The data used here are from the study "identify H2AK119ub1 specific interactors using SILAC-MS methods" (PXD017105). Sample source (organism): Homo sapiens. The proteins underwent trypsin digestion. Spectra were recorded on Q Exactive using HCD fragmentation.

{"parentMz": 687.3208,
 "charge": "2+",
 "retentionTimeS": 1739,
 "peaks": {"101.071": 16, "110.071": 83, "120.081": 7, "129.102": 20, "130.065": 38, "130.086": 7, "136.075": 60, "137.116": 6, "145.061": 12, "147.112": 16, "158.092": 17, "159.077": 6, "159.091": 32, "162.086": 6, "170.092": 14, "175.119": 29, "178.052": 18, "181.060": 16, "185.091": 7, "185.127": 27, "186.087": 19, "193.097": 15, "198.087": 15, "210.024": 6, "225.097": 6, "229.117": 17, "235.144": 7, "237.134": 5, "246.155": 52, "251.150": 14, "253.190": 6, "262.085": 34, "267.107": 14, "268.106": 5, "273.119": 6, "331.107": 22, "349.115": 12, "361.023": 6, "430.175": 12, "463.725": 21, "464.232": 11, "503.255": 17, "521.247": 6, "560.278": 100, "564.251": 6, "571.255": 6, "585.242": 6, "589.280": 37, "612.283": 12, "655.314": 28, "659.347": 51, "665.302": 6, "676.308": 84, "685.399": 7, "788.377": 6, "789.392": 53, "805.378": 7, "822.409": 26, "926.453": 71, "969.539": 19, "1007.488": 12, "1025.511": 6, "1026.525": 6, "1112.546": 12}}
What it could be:
* NM(+15.99)SVHLSPC(+57.02)FR(+10.01) | very high, 99%
Mods: oxidation on M2, carbamidomethylation on C9 and a heavy SILAC label on R11; Matched intensity: 40%; Bonds covered: 7 of 10; From protein: Small ribosomal subunit protein uS17 (RPS11, P62280); Location: 108-118; Precursor neutral mass: 1372.627 Da; Order not shown by the fragments: N1-M2, P8-F10
Explained peaks:
| m/z | ion |
|---|---|
| 110.071 | imm H |
| 120.081 | imm F |
| 185.127 | y1 |
| 198.087 | b2-CH4SO |
| 262.085 | b2 |
| 331.107 | b3-H2O |
| 349.115 | b3 |
| 430.175 | b4-H2O |
| 463.725 | y7++ |
| 521.247 | b5-CH4SO |
| 585.242 | b5 |
| 589.280 | y4 |
| 655.314 | prec-CH4SO++ |
| 676.308 | y5 |
| 789.392 | y6 |
| 926.453 | y7 |
| 1025.511 | y8 |
| 1112.546 | y9 |